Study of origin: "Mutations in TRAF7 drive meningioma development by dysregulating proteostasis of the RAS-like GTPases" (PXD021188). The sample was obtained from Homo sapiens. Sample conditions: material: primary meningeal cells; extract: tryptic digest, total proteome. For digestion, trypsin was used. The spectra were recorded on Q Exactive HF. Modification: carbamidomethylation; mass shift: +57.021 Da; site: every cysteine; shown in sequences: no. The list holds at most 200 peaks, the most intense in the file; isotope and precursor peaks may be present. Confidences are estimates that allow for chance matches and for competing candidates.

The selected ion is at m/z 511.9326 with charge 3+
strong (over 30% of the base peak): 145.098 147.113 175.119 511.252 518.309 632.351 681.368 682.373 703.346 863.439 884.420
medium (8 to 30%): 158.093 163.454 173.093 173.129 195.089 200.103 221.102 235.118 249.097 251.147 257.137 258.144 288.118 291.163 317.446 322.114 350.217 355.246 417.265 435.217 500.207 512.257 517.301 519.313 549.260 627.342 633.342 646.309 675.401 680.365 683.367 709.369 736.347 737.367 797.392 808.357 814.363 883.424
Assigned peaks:
- y1 +K, 147.11
- y3 +SG, 291.16
- y5 +GS, 435.22
- y6 +N, 549.26
- y7 +P, 646.31
- y8 +G, 703.35
- b3 +RVV, 355.25
- b4 +Y, 518.31
- b5 +N, 632.35
- y9-NH3, 814.36
- y10-H2O, 884.42
- b4-NH3++, 251.15
- PNGSSG internal, 500.21
- b4 13C, 519.31
Hits:
1) RVVYNAQGPNGSSGK 0.99
Mods: none
Elemental formula: C64H104N22O22
Monoisotopic mass: 1532.7696 Da
Explained intensity: 37%
Bonds covered: 9 of 14
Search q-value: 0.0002
Source protein: Ras-related protein Rab-27B (RAB27B, O00194)
Taxon: Homo sapiens
Observed mass: 1532.776 Da
Residues whose order the peaks leave open: R1-V3, A6-Q7, G11-S12, S13-G14